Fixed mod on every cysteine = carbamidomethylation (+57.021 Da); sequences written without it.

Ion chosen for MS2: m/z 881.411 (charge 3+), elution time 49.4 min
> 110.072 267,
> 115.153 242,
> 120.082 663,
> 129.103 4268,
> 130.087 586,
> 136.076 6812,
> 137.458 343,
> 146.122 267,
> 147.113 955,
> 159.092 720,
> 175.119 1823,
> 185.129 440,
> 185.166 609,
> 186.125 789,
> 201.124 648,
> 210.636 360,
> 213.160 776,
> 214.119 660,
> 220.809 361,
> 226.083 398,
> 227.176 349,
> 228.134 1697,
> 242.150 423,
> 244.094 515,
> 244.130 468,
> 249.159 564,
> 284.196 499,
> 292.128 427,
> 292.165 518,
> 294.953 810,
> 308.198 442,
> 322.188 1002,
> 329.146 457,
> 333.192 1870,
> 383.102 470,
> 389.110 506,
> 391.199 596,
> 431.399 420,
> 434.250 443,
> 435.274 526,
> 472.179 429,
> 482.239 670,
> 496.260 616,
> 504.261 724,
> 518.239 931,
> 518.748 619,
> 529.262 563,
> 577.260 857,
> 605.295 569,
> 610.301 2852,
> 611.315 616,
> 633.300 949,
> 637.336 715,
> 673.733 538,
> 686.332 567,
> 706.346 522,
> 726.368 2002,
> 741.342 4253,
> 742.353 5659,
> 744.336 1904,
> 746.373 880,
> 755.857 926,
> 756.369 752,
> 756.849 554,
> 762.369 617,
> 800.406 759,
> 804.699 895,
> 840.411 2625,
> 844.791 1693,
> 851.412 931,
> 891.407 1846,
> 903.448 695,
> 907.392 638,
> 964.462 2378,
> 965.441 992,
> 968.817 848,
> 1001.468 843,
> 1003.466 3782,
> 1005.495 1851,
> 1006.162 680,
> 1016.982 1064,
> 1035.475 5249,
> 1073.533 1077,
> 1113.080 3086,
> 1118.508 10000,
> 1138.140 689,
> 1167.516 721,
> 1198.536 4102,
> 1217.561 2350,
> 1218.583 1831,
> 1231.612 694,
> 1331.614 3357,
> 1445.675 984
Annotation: 129.10 y1-H2O+ | 130.09 y1-NH3+ | 136.08 imm(Y) | 147.11 y1+ | 159.09 imm(W) | 186.13 internal-NV-CO | 214.12 internal-NV | 228.13 internal-LN | 292.17 b2+ | 329.15 internal-NVD | 333.19 y2+ | 391.20 internal-YLN | 496.26 y3+ | 518.24 b10++ | 605.30 b5+ | 610.30 y4+ | 706.35 b6+ | 741.34 y5+ | 840.41 y6+ | 1003.47 y7+ | 1016.98 b18++ | 1035.48 b10+ | 1118.51 y8+ | 1167.52 y20-NH3++ | 1198.54 b11+ | 1217.56 y9+ | 1331.61 y10+
Best hit: KYPTDTGSNAYLNVDYVMNYWK
Est. probability: 0.99
Runners-up: none found
Formula: C121H172N28O37S
Monoisotopic mass: 2641.2159 Da
Share of listed intensity explained: 52%
Bonds covered: 15 of 21
Source protein: Acidic mammalian chitinase (CHIA, Q9BZP6)
Protein positions: 230-251
Organism: Homo sapiens
Measured neutral mass: 2641.211 Da

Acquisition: The sample was prepared from Homo sapiens. Which fragmentation method? HCD.